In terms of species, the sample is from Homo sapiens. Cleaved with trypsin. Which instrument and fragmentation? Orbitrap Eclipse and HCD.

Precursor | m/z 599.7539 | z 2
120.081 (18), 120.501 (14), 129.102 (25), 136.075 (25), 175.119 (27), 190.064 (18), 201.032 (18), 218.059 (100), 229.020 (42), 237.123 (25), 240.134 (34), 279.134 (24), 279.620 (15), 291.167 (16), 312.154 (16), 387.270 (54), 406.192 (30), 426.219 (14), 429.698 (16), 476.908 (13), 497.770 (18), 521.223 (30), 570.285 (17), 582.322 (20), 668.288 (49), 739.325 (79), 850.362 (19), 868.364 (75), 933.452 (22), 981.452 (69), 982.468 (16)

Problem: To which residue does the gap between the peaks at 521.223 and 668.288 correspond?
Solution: gap=147.065; residue=phenylalanine (F); residue mass=147.068

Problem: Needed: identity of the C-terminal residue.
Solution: Lysine, symbol K.

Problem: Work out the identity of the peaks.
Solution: 218.06 -> b2+; 739.33 -> y7+; 868.36 -> y8+; 981.45 -> y9+; 668.29 -> y6+; 521.22 -> y5+; 406.19 -> y4+; 129.10 -> y1-H2O+; 850.36 -> y8-H2O+; 120.08 -> imm(F); 190.06 -> a2+; 291.17 -> y3+

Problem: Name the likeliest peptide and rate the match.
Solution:
1) GC(+57.02)IEAFDDSGK, probability 99%

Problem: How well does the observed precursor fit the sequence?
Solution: The calculated m/z equals 599.7559; accordingly, the error equals -3.3 ppm.

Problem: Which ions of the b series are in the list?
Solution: b2.